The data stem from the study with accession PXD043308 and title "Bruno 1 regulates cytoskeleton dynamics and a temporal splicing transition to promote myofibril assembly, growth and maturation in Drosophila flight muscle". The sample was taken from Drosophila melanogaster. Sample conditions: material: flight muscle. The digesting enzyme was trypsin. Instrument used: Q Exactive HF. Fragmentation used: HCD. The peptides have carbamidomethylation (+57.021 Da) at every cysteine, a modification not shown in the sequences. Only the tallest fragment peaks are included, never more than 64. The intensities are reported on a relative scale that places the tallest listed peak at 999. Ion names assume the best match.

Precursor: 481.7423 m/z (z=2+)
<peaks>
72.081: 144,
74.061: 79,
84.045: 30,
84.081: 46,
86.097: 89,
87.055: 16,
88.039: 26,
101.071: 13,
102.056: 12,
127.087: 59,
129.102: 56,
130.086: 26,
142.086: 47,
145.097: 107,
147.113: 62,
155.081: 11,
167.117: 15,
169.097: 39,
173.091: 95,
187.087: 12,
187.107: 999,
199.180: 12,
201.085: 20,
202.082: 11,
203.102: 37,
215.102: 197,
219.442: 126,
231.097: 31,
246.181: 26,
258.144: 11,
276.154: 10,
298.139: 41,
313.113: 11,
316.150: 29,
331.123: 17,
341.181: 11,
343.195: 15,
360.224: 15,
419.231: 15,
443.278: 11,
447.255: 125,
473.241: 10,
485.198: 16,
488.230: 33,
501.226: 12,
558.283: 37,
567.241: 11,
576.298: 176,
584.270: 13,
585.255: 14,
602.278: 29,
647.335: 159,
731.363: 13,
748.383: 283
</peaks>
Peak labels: {"imm. V": 72.081, "imm. T": 74.061, "imm. E-H2O": 84.045, "imm. K-NH3": 84.081, "imm. N": 87.055, "a1": 88.039, "imm. E": 102.056, "y1-H2O": 129.102, "y1-NH3": 130.086, "TA-CO internal": 145.097, "y1": 147.113, "TA-H2O internal": 155.081, "TA internal": 173.091, "a2": 187.107, "AE internal": 201.085, "SN internal": 202.082, "b2": 215.102, "y2": 246.181, "b3-H2O": 298.139, "ESN-H2O internal": 313.113, "b3": 316.150, "ESN internal": 331.123, "y3-NH3": 343.195, "y3": 360.224, "y4": 447.255, "y5-H2O": 558.283, "y5": 576.298, "b6-H2O": 585.255, "y6": 647.335, "y7-NH3": 731.363, "y7": 748.383}
Possible peptides:
#1 DVTAESNVK	99%
Modified residues: none; Molecular formula: C39H67N11O17; Precursor mass error: -1.7 ppm; Intensity explained: 81%; Cleavages seen: 7 of 8; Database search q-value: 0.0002; Source protein: Protein Obscurin (Obsc, A8DYP0); Location: 1445-1453; Order taken from the database: D1-V2